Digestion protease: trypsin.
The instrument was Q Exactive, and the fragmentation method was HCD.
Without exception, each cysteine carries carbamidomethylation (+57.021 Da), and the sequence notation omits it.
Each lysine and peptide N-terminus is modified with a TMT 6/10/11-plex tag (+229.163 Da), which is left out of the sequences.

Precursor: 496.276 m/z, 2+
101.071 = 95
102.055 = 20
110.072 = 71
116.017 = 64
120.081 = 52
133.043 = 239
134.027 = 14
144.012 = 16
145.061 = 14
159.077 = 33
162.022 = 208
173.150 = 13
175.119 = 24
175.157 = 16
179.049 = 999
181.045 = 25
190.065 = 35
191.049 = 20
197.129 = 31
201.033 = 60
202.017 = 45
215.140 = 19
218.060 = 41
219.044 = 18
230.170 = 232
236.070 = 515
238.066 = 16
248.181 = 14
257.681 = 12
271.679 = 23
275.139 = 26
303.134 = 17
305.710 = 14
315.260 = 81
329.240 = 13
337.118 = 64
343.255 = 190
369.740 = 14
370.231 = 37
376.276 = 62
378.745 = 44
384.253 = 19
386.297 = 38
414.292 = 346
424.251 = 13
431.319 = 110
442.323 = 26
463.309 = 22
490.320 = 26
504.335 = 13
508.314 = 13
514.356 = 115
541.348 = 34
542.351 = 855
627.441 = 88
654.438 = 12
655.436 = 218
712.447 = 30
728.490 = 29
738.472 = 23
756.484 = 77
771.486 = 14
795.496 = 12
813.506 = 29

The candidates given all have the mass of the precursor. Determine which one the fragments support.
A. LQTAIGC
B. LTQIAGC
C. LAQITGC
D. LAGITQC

C fits best. Matches (b and y ions) = 5 for A, 5 for B, 9 for C and 4 for D.

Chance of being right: 0.99
What each peak is: 101.071 = Q immonium | 133.043 = C(cam) immonium | 159.077 = int TG | 179.049 = y1 | 197.129 = int IT-H2O | 215.140 = int IT | 218.060 = y2-H2O | 230.170 = whole tag | 236.070 = y2 | 315.260 = a1 | 337.118 = y3 | 343.255 = b1 | 386.297 = a2 | 414.292 = b2 | 514.356 = a3 | 542.351 = b3 | 627.441 = a4 | 655.436 = b4 | 728.490 = a5 | 738.472 = b5-H2O | 756.484 = b5 | 795.496 = b6-H2O | 813.506 = b6